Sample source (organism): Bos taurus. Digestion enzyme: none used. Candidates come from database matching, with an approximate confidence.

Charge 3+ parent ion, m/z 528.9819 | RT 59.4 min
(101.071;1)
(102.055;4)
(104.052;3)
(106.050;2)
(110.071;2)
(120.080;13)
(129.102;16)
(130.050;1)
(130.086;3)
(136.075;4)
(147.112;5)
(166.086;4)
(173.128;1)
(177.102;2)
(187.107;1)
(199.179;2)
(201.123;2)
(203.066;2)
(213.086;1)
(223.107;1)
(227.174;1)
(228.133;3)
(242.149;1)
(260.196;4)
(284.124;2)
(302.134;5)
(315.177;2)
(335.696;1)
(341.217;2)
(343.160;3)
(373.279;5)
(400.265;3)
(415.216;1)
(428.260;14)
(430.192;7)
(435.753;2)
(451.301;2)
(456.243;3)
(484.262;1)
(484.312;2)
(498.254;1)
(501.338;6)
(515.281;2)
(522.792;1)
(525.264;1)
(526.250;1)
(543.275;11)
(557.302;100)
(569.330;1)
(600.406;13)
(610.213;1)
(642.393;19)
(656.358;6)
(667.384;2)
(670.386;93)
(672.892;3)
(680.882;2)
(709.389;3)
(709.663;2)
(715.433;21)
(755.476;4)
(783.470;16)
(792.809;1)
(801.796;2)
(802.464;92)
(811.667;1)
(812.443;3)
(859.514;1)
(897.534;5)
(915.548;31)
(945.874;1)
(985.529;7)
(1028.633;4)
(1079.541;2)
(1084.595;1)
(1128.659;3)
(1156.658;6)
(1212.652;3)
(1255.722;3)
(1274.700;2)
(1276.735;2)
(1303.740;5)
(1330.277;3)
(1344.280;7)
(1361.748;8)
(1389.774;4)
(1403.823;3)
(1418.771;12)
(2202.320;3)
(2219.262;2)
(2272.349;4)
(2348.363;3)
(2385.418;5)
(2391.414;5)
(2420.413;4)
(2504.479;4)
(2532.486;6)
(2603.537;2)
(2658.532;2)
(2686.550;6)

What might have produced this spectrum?
#1 RGTIEILSDVQLIK (99%)

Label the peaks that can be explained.
101.071	imm(Q)
102.055	imm(E)
129.102	y1-18
130.086	y1-17
147.112	y1
173.128	internal LS-28
199.179	internal IL-28
201.123	internal LS
203.066	internal SD
227.174	internal IL
228.133	internal VQ
242.149	internal QL
260.196	y2
284.124	internal SDV-18
302.134	internal SDV
315.177	b3
335.696	b6^2+
341.217	internal VQL
343.160	internal DVQ
373.279	y3
400.265	a4
415.216	internal LSDV
428.260	b4
430.192	internal SDVQ
435.753	b8^2+
456.243	internal DVQL
484.262	b9-18^2+
484.312	y4-17
501.338	y4
557.302	b5
600.406	y5
642.393	a6
670.386	b6
715.433	y6
755.476	a7
783.470	b7
802.464	y7
897.534	y8-18
915.548	y8
985.529	b9
1028.633	y9
1084.595	b10
1212.652	b11

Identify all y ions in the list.
y1, y2, y3, y4, y5, y6, y7, y8 and y9.

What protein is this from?
Large ribosomal subunit protein uL10 (RPLP0, Q95140), residues 149 to 162; it is shared, with other genes numbering 1.

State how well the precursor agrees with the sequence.
Calculated m/z: 528.9822; error: -0.5 ppm.